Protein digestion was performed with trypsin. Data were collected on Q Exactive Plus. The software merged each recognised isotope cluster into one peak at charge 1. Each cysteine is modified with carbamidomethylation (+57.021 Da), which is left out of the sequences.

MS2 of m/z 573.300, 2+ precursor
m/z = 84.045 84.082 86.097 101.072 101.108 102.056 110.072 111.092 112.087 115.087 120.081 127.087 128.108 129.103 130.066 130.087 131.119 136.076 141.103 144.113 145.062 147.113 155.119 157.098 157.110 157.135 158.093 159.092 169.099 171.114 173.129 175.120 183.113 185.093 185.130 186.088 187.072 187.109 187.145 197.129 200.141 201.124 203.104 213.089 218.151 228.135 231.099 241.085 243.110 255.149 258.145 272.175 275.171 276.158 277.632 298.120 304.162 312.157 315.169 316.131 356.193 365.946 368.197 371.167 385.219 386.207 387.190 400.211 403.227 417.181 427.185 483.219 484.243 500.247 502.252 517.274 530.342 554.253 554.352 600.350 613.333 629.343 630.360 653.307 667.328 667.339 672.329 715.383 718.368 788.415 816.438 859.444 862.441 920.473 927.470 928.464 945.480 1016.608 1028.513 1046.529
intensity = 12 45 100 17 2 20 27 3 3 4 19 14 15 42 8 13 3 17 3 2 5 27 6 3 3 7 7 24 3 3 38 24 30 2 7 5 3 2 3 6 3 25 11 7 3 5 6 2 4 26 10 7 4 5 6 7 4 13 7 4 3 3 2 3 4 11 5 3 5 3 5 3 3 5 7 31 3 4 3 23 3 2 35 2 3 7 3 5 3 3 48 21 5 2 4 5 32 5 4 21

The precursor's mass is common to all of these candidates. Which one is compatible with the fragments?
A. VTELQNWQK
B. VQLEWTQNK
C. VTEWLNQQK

Option: C; peptide: VTEWLNQQK.

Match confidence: secure
Fragment ions: [(84.045, "imm(E-H2O)"), (84.082, "imm(K-NH3)"), (86.097, "imm(L/I)"), (101.072, "imm(Q)"), (101.108, "imm(K)"), (102.056, "imm(E)"), (129.103, "y1-H2O"), (130.087, "y1-NH3"), (147.113, "y1"), (159.092, "imm(W)"), (173.129, "a2"), (183.113, "b2-H2O"), (200.141, "internal LN-CO"), (201.124, "b2"), (203.104, "internal TE-CO"), (213.089, "internal TE-H2O"), (228.135, "internal LN"), (231.099, "internal TE"), (243.110, "internal NQ"), (258.145, "y2-NH3"), (275.171, "y2"), (298.120, "internal EW-H2O"), (312.157, "b3-H2O"), (316.131, "internal EW"), (356.193, "internal LNQ"), (371.167, "internal NQQ"), (385.219, "y3-H2O"), (386.207, "y3-NH3"), (400.211, "y6-NH3^2"), (403.227, "y3"), (417.181, "internal TEW"), (500.247, "y4-NH3"), (517.274, "y4"), (613.333, "y5-NH3"), (630.360, "y5"), (816.438, "y6"), (927.470, "y7-H2O"), (945.480, "y7"), (1028.513, "y8-H2O"), (1046.529, "y8")]